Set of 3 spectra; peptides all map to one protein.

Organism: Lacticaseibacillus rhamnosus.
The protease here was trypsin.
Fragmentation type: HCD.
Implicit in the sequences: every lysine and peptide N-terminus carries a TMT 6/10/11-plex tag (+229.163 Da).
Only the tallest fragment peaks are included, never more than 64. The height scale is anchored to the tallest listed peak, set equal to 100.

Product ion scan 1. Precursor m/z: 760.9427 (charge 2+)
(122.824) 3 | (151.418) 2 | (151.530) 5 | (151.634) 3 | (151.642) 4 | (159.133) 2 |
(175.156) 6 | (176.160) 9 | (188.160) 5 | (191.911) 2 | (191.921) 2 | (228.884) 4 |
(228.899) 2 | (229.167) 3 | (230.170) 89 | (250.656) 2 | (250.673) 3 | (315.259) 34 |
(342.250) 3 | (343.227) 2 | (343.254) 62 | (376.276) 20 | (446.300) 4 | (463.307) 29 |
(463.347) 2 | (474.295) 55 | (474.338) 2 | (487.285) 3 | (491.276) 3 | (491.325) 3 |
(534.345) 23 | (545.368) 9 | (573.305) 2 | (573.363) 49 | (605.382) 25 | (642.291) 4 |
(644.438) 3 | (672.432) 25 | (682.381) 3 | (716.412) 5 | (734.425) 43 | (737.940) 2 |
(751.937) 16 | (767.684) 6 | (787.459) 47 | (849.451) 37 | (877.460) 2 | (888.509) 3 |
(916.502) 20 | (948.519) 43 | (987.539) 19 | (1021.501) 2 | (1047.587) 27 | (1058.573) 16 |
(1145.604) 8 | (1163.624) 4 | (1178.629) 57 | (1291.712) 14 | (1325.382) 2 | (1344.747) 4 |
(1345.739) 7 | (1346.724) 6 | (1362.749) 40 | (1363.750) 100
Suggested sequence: IMVVDEAASK [99%]
Matched peaks:
230.170 cleaved tag
315.259 a1
343.254 b1
376.276 y1
446.300 a2
463.307 y2
474.295 b2
534.345 y3
545.368 a3
573.363 b3
605.382 y4
644.438 a4
672.432 b4
716.412 y5-H2O
734.425 y5
751.937 precursor-H2O 2+
787.459 b5
849.451 y6
888.509 a6
916.502 b6
948.519 y7
987.539 b7
1047.587 y8
1058.573 b8
1145.604 b9
1178.629 y9

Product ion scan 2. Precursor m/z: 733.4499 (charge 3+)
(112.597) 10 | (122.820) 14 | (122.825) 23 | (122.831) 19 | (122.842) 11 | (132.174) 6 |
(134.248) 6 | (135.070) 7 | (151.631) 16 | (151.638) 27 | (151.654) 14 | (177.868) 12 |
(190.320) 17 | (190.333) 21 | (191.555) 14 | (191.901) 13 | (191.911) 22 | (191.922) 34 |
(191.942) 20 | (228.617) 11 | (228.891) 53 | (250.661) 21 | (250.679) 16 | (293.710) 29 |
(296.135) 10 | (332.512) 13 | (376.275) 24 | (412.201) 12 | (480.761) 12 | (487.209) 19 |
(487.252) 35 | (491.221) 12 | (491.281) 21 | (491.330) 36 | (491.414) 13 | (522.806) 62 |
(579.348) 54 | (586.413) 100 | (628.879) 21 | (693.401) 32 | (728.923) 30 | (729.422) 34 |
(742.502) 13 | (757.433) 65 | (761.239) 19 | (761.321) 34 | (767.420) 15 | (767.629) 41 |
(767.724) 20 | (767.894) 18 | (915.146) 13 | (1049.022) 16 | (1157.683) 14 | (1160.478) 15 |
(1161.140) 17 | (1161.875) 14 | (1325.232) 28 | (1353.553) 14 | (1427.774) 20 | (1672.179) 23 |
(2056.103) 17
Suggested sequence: RPETFLALVEAGVPIK [99%]
Matched peaks:
293.710 y3 2+
376.275 y1
522.806 b7 2+
579.348 b8 2+
586.413 y3
628.879 b9 2+
693.401 b10 2+
728.923 b11 2+
729.422 b11 2+ isotope
742.502 y5
757.433 b12 2+
1157.683 b8

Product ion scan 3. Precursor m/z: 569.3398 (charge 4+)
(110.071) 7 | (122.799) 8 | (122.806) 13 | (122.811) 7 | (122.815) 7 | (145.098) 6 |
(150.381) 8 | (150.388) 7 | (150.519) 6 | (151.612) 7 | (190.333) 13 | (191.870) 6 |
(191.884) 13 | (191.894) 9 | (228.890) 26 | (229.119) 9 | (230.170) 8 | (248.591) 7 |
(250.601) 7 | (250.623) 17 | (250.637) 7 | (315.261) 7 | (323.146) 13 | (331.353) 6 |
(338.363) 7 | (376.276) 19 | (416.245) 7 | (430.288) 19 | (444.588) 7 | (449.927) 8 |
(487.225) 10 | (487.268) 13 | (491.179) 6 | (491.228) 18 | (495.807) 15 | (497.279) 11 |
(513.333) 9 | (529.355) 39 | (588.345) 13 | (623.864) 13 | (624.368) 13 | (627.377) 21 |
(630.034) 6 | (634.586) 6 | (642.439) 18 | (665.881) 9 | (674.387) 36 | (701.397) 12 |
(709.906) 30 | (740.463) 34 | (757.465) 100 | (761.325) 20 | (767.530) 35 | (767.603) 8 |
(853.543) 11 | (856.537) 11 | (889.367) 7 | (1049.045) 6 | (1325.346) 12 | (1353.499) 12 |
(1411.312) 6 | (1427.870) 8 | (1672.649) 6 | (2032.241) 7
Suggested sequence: LSVLDVATAANHILNHK [99%]
Matched peaks:
110.071 H immonium
229.119 internal LD
230.170 cleaved tag
315.261 a1
323.146 internal ANH
376.276 y1
416.245 y9 3+
430.288 b2
449.927 y10 3+
495.807 y6 2+
513.333 y2
529.355 b3
588.345 y8 2+
623.864 y9 2+
624.368 y9 2+ isotope
627.377 y3
642.439 b4
665.881 y10-NH3 2+
674.387 y10 2+
701.397 y11-NH3 2+
709.906 y11 2+
740.463 y4
757.465 b5
853.543 y5
856.537 b6

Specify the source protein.
PTS mannose transporter subunit IIAB (BWR10_01620, A0A2A5L2P2).

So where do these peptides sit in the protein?
IMVVDEAASK (30-39), LSVLDVATAANHILNHK (57-73), RPETFLALVEAGVPIK (85-100).

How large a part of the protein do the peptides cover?
Together they cover 43 out of 160 residues (27%).